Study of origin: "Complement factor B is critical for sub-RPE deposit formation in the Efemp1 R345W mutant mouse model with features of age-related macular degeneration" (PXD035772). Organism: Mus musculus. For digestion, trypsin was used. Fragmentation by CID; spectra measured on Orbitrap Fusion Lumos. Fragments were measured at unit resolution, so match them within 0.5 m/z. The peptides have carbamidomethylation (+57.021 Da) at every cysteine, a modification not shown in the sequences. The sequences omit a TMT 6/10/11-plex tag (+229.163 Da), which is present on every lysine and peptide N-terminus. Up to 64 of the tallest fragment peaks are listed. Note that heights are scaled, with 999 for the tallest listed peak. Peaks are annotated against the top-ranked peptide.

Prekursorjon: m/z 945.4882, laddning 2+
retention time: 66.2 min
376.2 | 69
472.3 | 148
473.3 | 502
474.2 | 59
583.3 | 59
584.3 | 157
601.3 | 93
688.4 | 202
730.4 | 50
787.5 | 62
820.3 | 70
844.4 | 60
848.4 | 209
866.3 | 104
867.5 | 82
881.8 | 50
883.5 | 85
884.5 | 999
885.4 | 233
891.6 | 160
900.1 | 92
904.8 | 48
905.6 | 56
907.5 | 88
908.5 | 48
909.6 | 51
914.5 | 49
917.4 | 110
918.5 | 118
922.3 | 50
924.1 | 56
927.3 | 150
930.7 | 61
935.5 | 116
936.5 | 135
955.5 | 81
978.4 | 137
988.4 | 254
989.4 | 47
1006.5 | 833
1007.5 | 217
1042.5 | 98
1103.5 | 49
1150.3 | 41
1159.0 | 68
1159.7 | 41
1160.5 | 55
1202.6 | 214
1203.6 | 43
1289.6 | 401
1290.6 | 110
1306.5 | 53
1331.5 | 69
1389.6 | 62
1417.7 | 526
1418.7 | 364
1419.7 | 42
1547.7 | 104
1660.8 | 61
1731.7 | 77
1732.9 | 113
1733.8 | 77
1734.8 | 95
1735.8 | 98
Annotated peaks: y1 (376.2); b2 (472.3); y2 (473.3); y2 iso1 (474.2); y3-H2O (583.3); y3-NH3 (584.3); y3 (601.3); b4 (688.4); y4 (730.4); y5 (787.5); a5 (820.3); b5 (848.4); y6 (884.5); y6 iso1 (885.4); b6-H2O (917.4); b6 (935.5); prec-H2O^2+ (936.5); y7 (955.5); a7 (978.4); b7-H2O (988.4); b7-H2O iso1 (989.4); b7 (1006.5); b7 iso1 (1007.5); y8 (1042.5); b8 (1103.5); b9 (1160.5); y9 (1202.6); y9 iso1 (1203.6); b10 (1289.6); b10 iso1 (1290.6); a11 (1389.6); b11 (1417.7); y11 (1418.7); y11 iso1 (1419.7); y12 (1547.7)
Possible sequences:
1) LESECSAPGEQPK: 99%
PTMs: only the fixed ones; Chemical formula: C74[13C]8H134N18[15N]2O28S; Theoretical neutral mass: 1888.9606 Da; Matched intensity: 76%; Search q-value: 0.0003; Neutral mass: 1888.962 Da; Stretches of unproven order: S3-E4